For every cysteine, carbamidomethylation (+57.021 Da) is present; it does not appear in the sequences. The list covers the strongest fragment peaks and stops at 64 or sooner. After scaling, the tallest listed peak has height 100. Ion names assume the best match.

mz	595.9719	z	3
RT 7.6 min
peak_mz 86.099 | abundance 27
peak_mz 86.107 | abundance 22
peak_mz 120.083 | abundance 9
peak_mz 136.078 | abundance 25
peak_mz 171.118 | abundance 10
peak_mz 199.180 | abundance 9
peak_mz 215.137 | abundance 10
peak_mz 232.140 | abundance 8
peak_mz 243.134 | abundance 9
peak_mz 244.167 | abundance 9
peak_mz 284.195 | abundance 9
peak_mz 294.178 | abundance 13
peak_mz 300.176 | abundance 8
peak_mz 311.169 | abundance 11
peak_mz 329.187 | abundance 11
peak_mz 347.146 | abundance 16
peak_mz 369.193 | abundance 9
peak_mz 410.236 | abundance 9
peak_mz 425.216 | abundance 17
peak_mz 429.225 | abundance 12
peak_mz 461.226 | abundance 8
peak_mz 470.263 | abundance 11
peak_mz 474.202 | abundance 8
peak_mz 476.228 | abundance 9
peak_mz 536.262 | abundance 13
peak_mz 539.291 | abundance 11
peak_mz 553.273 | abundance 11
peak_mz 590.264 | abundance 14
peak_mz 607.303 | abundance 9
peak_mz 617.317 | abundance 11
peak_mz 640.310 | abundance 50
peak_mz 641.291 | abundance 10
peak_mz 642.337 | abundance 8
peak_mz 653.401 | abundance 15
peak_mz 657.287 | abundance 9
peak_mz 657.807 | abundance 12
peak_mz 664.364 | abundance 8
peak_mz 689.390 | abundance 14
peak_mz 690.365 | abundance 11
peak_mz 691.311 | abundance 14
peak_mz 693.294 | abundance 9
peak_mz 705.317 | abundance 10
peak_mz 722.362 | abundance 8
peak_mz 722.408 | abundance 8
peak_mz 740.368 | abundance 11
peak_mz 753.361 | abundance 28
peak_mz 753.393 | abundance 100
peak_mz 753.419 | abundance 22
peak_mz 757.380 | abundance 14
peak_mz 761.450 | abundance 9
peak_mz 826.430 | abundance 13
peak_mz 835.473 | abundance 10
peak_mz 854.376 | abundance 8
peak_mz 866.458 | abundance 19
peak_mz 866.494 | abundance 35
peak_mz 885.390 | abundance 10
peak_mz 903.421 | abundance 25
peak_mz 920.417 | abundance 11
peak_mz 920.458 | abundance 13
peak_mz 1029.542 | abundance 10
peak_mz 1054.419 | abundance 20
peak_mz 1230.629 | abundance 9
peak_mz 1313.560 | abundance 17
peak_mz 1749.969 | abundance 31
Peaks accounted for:
mz,ion
294.178,y2 +FK
425.216,y3 +M
553.273,y4 +Q
640.310,y5 +S
753.393,y6 +L
866.494,y7 +I
1029.542,y8 +Y
1230.629,y10 +SN
284.195,b3 +GIL
757.380,b8
920.458,b9 +Y
536.262,y4-17
607.303,y10-17^2
539.291,b6-17
740.368,b8-17
903.421,b9-17
86.099,imm. L/I
120.083,imm. F
136.078,imm. Y
Possible identities:
#1 GILNGTSNYILSQMFK - confident
PTMs: none
Molecular formula: C80H128N20O24S
Theoretical neutral mass: 1784.9131 Da
Precursor mass error: -10.8 ppm
Cleavages seen: 9 of 15
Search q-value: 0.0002
From protein: Homoserine dehydrogenase (hom, P56429)
Position in protein: 152-167

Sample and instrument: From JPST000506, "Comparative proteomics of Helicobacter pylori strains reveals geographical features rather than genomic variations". Experimental condition: organism: Helicobacter pylori. Protease used: trypsin.